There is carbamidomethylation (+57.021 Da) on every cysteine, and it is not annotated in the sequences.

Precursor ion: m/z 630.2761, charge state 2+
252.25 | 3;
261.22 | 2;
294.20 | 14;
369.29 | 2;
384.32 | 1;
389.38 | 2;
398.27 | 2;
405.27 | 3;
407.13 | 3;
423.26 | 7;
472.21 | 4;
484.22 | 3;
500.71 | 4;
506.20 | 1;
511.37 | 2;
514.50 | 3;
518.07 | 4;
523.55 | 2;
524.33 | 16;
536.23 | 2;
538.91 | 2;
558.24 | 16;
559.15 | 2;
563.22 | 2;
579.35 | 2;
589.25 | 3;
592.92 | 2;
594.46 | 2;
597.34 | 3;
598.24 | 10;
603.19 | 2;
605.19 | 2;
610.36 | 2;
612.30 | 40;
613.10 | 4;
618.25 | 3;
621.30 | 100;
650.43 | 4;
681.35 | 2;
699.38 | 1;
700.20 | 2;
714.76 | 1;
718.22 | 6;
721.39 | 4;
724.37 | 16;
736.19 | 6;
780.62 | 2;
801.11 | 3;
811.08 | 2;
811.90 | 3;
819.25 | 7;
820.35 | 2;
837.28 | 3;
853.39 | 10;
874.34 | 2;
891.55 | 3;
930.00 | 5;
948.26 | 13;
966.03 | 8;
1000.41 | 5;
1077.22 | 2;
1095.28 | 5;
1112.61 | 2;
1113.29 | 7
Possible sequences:
1. GSDM(ox)ESLTEFK, 0.99
Modified residues: oxidation on M4; Error: -0.9 ppm; Intensity explained: 62%; Bond coverage: 8 of 10; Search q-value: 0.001; Neutral mass: 1258.538 Da; Residues the ladder does not order: G1-S2, S6-L7
Fragment assignments: 294.20 -> y2 | 423.26 -> y3 | 524.33 -> y4 | 724.37 -> y6 | 853.39 -> y7 | 1000.41 -> y8 | 500.71 -> y8++ | 558.24 -> y9++ | 407.13 -> b4 | 536.23 -> b5 | 736.19 -> b7 | 837.28 -> b8 | 1113.29 -> b10 | 405.27 -> y3-H2O | 518.07 -> b5-H2O | 605.19 -> b6-H2O | 718.22 -> b7-H2O | 819.25 -> b8-H2O | 948.26 -> b9-H2O | 1095.28 -> b10-H2O | 621.30 -> parent-H2O++ | 820.35 -> b8-H2O isotope

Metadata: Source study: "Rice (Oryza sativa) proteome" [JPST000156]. This sample is of Oryza sativa origin. Peptides were produced with trypsin as the protease. Analysis was carried out on LTQ Orbitrap. Fragments were measured at unit resolution, so match them within 0.5 m/z.